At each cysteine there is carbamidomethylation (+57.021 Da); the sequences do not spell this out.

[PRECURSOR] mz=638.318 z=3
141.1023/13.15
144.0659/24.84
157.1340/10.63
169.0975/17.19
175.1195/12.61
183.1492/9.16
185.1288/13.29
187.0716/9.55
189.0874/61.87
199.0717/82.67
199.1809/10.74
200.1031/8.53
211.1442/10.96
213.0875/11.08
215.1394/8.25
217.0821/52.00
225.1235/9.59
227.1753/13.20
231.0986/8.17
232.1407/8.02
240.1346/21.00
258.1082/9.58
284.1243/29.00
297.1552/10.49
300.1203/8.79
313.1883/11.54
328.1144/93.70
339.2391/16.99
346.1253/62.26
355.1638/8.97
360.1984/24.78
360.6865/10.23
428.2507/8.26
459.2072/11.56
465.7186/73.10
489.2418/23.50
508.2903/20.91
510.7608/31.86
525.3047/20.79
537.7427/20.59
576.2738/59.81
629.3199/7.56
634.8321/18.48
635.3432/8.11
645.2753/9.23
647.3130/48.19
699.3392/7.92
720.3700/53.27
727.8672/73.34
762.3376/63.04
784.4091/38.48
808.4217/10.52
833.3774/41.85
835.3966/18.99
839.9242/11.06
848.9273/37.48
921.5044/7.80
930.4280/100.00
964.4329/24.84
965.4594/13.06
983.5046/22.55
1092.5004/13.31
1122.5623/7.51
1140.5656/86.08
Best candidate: DTELGEKPLPADASEQGR
Est. probability: 99%
PTMs: none
Formula: C79H129N23O32
Calculated monoisotopic mass: 1911.9174 Da
Share of listed intensity explained: 75%
Bonds covered: 14 of 17
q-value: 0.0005
Source protein: Microtubule-associated protein 1A (Map1a, Q9QYR6)
Location: 551-568
Taxon: Mus musculus
Residues whose order the peaks leave open: D1-T2, G5-E6, P8-L9
Identified fragments:
930.4280	y_9
328.1144	b_3-18
1140.5656	y_11
199.0717	b_2-18
727.8672	y_14^2
465.7186	y_9^2
762.3376	y_7
346.1253	b_3
189.0874	a_2
576.2738	y_5
217.0821	b_2
647.3130	y_6
833.3774	y_8
784.4091	y_15^2
848.9273	y_16^2
284.1243	int(PAD)
360.1984	y_3
489.2418	y_4
983.5046	b_9
634.8321	y_12^2
169.0975	int(PA)
339.2391	int(KPL)
141.1023	int(PA-28)
175.1195	y_1
459.2072	b_4
213.0875	int(TE-18)
839.9242	y_16-18^2
211.1442	int(PL)
258.1082	int(EQ)
187.0716	int(GE)
645.2753	b_6
183.1492	int(PL-28)
355.1638	int(PADA)
428.2507	int(LGEK)
231.0986	int(TE)
232.1407	y_2
1122.5623	y_11-18

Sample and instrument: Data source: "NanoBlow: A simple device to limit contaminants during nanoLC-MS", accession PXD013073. Derived from Mus musculus. Sample details: material: brain tryptic digest; dose: 100 ng peptide injected. The sample was digested using trypsin. The measurements used Q Exactive as the mass spectrometer and HCD for fragmentation.